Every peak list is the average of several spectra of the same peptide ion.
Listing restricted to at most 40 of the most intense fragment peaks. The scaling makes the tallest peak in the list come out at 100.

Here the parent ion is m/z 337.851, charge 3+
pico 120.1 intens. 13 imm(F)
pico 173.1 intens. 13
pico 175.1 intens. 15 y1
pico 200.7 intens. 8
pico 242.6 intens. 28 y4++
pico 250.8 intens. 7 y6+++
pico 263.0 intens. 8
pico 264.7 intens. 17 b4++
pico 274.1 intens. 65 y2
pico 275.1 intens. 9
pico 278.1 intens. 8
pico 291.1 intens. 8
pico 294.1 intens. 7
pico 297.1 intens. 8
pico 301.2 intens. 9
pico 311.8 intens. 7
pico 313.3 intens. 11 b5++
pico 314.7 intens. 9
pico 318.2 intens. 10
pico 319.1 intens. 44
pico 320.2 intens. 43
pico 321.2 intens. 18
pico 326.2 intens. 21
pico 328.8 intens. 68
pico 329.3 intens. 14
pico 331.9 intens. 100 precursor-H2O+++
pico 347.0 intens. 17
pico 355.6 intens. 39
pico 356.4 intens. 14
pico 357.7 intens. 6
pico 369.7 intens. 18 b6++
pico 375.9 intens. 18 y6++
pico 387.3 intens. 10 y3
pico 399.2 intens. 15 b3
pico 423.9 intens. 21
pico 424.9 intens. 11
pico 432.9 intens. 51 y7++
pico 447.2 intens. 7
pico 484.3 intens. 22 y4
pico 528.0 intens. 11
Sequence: FNHEPIVR (99%)
Molecular formula: C46H70N14O12
Monoisotopic mass: 1010.5298 Da
Cleavages seen: 7 of 7
Protein: Hydroxamate-type ferrichrome siderophore peptide synthetase (sib1, Q9P7T1)
Organism: Schizosaccharomyces pombe

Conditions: The sample derives from Schizosaccharomyces pombe. Fragmentation by CID. The fragment scans are low resolution (about ±0.5 m/z).